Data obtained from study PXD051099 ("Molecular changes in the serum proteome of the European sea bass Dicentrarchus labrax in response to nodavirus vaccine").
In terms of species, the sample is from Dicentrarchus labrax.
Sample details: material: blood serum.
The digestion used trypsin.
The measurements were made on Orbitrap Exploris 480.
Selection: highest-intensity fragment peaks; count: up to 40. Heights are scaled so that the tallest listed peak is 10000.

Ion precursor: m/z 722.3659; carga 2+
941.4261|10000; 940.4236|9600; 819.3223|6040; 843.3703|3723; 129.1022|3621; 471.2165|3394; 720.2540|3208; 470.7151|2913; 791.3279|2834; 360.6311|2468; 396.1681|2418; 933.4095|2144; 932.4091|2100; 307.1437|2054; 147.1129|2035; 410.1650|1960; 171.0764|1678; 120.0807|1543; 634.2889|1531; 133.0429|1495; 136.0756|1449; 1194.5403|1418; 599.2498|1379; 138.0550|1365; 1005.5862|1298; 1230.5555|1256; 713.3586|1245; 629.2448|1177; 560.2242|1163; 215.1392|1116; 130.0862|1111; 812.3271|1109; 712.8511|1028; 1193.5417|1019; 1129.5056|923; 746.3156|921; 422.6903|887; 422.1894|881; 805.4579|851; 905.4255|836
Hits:
- DDAHTVFQNVGLK (90%)
Calculated mass: 1442.7154 Da
Error: +1.3 ppm
Bond coverage: 3 of 12
Measured neutral mass: 1442.717 Da
Order not shown by the fragments: D1-H4, T5-V6, F7-L12
Peak annotations: imm. F (120.0807), y1-H2O (129.1022), y1-NH3 (130.0862), y1 (147.1129), parent-H2O^2+ (713.3586), y7 (805.4579), y9 (1005.5862)
Probably co-isolated: C[Carbamidomethyl]GRGEC[Carbamidomethyl]VLTSTPPFYEC[Carbamidomethyl]K, 3+, precursor 720.99. Ions: y2 (307.1437), b5 (560.2242), y4 (599.2498), b6 (720.2540), y5 (746.3156), b7 (819.3223), y6 (843.3703), b8 (932.4091), y7 (940.4236)